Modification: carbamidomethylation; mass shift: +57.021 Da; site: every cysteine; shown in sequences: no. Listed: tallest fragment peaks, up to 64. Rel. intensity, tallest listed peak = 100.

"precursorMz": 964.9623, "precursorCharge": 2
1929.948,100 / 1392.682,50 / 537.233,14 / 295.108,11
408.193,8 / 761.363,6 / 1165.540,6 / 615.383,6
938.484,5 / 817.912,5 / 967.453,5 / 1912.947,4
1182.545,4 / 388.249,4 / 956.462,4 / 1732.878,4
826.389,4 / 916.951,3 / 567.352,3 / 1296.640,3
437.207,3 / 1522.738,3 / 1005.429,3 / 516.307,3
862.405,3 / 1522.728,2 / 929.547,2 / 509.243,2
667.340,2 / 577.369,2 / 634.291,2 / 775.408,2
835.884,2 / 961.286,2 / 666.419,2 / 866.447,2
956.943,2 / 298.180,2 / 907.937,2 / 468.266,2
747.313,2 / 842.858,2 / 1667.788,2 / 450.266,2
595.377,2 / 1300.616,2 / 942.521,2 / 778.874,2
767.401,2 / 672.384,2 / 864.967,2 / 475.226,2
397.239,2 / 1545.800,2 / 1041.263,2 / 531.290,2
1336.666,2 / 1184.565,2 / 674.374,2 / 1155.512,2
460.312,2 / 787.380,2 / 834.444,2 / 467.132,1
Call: YMIEPIDEYCVQQLK (0.99)
PTMs: only the fixed ones; Chemical formula: C86H133N19O27S2; Backbone bonds with an ion: 11 of 14; Protein: Heat shock protein HSP 90-alpha (Hsp90aa1, P07901); Location: 521-535; Organism: Mus musculus; Neutral mass: 1927.910 Da; Specificity: one end was not made by the enzyme
Peaks accounted for:
295.11  b2
388.25  y3
408.19  b3
509.24  a4
516.31  y4
537.23  b4
615.38  y5
634.29  b5
761.36  y12²⁺
775.41  y6
817.91  y13²⁺
862.41  b7
938.48  y7
956.46  prec-NH3²⁺
1165.54  y9-NH3
1182.55  y9
1392.68  y11

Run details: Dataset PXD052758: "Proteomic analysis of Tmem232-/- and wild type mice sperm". The sample was prepared from Mus musculus. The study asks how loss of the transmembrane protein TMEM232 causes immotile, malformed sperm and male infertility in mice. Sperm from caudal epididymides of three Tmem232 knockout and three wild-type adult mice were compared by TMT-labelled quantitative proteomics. Recorded for this sample: material: sperm from caudal epididymis; time: 8 weeks old; multiplexed genotypes: Tmem232 knockout and wild type. Digestion enzyme: trypsin. These spectra were measured on timsTOF Pro. Multiply charged fragments may be listed at their singly charged m/z, since the data were charge-deconvoluted.